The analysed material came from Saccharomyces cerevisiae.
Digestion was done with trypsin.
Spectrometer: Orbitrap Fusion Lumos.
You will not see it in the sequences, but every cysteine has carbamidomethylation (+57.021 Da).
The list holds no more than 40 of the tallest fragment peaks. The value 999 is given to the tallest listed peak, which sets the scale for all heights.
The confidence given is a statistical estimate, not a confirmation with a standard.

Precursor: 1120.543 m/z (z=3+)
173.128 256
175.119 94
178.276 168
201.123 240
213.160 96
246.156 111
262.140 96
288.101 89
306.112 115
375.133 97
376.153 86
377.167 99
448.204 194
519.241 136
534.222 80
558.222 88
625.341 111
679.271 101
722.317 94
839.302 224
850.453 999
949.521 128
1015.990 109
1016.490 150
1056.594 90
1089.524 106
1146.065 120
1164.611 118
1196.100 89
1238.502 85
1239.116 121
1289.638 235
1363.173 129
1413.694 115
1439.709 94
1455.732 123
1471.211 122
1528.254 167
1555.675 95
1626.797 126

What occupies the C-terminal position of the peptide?
R, that is, arginine.

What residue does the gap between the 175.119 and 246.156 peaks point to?
Difference 71.037, in line with alanine (A) (residue mass 71.037).

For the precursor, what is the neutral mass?
In daltons, 3358.607, from (m/z − 1.00728) × 3.

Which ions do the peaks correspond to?
y1 = 175.119, y2 = 246.156, y5 = 625.341, y7 = 850.453, y8 = 949.521, y10 = 1164.611, y13 = 1455.732, y15 = 1626.797, y19++ = 1015.990, y20++ = 1089.524, y21++ = 1146.065, y23++ = 1239.116, y24++ = 1289.638, y25++ = 1363.173, y26++ = 1413.694, y27++ = 1471.211, b3 = 306.112, b5 = 534.222, b3-H2O = 288.101, internal SL-CO = 173.128, internal SL = 201.123, internal VL = 213.160, internal M(ox)LD = 376.153, y19++ isotope = 1016.490

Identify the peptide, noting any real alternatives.
GTM(ox)LDTFTSVLFGM(ox)SLGNGSFSQVPQHLEAR (99%)

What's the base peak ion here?
The identity of the m/z 850.453 peak is y7: the last 7 residues (PQHLEAR), charge 1+.

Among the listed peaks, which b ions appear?
b3 and b5.

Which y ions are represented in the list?
y1, y2, y5, y7, y8, y10, y13, y15, y19, y20, y21, y23, y24, y25, y26 and y27.

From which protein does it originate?
E3 ubiquitin-protein ligase TOM1 (TOM1, Q03280), residues 730 to 760.